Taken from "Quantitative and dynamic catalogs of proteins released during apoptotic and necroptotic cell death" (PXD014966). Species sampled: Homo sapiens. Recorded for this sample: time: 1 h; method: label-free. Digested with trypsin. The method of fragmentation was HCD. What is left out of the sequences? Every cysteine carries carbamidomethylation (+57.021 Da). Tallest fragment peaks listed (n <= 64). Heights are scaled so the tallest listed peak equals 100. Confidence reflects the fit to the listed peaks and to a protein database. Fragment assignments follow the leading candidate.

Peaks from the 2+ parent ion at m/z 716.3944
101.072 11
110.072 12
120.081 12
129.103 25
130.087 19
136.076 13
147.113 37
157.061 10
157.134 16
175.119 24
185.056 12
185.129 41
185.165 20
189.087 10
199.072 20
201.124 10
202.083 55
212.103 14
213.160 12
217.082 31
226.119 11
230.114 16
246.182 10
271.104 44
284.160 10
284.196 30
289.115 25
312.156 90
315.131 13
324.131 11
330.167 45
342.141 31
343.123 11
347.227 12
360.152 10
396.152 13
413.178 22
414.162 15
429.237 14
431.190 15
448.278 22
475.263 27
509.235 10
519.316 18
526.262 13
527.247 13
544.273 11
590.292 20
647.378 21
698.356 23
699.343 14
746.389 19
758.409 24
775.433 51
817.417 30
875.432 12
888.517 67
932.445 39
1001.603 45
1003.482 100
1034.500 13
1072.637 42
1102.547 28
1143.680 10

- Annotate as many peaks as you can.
  147.113 [y1+ +K], 246.182 [y2+ +V], 347.227 [y3+ +T], 448.278 [y4+ +T], 519.316 [y5+ +A], 647.378 [y6+ +Q], 775.433 [y7+ +Q], 888.517 [y8+ +I], 1001.603 [y9+ +L], 1072.637 [y10+ +A], 1143.680 [y11+ +A], 202.083 [b2+ +SN], 289.115 [b3+ +S], 360.152 [b4+ +A], 431.190 [b5+ +A], 544.273 [b6+ +L], 129.103 [y1-H2O+], 130.087 [y1-NH3+], 758.409 [y7-NH3+], 185.056 [b2-NH3+], 271.104 [b3-H2O+], 342.141 [b4-H2O+], 343.123 [b4-NH3+], 413.178 [b5-H2O+], 414.162 [b5-NH3+], 526.262 [b6-H2O+], 527.247 [b6-NH3+], 157.134 [internal-AL-CO], 185.129 [internal-AL], 201.124 [internal-TV], 212.103 [internal-SAA-H2O], 230.114 [internal-SAA], 101.072 [imm(Q)]

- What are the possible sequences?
  SNSAALIQQATTVK
ID confidence: confident

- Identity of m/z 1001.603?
  The ion y9+ gives the peak at m/z 1001.603; it corresponds to the last 9 residues (LIQQATTVK), charge 1+.

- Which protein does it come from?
  Large ribosomal subunit protein uL6 (RPL9, P32969), residues 155 to 168.

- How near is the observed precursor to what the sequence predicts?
  Compared with the calculated m/z (716.3937), the error amounts to +0.9 ppm.